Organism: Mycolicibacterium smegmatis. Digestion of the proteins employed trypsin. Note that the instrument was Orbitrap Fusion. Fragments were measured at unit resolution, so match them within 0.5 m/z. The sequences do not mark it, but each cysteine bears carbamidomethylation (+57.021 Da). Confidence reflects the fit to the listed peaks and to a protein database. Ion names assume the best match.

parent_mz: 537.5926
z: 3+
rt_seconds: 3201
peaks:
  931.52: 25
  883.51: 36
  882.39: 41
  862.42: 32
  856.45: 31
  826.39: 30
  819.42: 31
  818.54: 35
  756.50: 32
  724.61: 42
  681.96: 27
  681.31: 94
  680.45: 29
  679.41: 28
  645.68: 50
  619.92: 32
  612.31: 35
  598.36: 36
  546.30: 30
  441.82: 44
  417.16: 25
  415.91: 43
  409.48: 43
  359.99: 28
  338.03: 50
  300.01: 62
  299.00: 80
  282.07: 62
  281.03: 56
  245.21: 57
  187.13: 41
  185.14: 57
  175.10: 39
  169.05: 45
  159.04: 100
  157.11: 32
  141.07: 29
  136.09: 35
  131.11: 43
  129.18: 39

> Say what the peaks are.
y1 +R: 175.10
y2 +Y: 338.03
y4 +IF: 598.36
y6 +HM(ox): 882.39
y6²⁺: 441.82
y9²⁺ +ENL: 619.92
y12²⁺ +SAD: 756.50
b2 +VS: 187.13
y1-H2O: 157.11
y8-H2O²⁺: 546.30
b2-H2O: 169.05
a2: 159.04
Imm-Y: 136.09

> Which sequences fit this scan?
#1 VSADENLHM(ox)IFYR | almost certain, 99%

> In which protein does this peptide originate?
Acyl-acyl-carrier protein desaturase DesA1 (des, I7FL78), residues 194 to 206.

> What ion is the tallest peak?
The signal at m/z 159.04 is annotated a2: the first 2 residues (VS), charge 1+, minus CO.